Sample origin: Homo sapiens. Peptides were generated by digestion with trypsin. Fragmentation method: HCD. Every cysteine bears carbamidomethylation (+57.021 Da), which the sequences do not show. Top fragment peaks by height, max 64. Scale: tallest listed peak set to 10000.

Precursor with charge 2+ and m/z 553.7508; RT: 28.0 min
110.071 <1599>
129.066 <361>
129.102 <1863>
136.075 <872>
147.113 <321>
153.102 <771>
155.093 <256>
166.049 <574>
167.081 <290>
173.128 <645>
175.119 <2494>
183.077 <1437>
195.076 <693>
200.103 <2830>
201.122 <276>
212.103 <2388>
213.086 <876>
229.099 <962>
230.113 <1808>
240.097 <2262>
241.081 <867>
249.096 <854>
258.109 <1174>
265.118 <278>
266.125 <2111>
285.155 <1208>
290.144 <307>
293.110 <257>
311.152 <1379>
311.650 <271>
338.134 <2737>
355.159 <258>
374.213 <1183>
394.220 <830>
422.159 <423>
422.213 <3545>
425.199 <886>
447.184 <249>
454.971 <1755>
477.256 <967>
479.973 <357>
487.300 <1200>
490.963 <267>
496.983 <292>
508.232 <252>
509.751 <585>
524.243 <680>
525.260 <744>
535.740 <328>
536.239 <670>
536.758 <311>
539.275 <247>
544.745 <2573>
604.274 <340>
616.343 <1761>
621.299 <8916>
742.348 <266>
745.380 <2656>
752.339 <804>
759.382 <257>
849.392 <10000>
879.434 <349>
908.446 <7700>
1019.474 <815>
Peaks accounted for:
175.12 y1 +R
290.14 y2 +D
524.24 y4 +AY
621.30 y5 +P
311.15 y5^2
752.34 y6 +M
849.39 y7 +P
425.20 y7^2
258.11 b2 +QE
355.16 b3 +P
604.27 y5-17
240.10 b2-18
241.08 b2-17
338.13 b3-17
230.11 a2
544.75 precursor-18^2
229.10 PM internal
447.18 PAYD internal
136.08 Imm-Y
Best hit: QEPMPAYDR
Est. probability: 99%
PTMs: none | Elemental formula: C47H71N13O16S | Theoretical neutral mass: 1105.4862 Da | Matched intensity: 45% | From protein: Receptor-type tyrosine-protein phosphatase U (PTPRU, Q92729) | Taxon: Homo sapiens | Precursor neutral mass: 1105.487 Da